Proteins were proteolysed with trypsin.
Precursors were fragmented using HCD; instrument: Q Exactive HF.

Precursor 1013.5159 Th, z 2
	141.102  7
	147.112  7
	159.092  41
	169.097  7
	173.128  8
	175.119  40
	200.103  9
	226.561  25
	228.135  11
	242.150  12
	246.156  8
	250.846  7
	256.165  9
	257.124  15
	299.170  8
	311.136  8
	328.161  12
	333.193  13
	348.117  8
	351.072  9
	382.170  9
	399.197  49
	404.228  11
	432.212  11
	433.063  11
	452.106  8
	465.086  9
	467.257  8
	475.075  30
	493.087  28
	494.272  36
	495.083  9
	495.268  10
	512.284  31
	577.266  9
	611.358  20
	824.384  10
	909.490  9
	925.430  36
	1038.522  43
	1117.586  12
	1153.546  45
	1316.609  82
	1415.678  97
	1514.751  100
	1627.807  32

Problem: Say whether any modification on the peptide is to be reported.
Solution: No modifications to list.

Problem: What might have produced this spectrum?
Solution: GAQAAIVVYDITNTDTFAR
How sure: 99%

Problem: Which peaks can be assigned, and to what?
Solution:
  175.119 y1
  200.103 int(AQ)
  246.156 y2
  256.165 int(AAI)
  257.124 b3
  311.136 b4-NH3
  328.161 b4
  382.170 b5-NH3
  399.197 b5
  494.272 y4
  512.284 b6
  611.358 b7
  824.384 y7
  925.430 y8
  1038.522 y9
  1153.546 y10
  1316.609 y11
  1415.678 y12
  1514.751 y13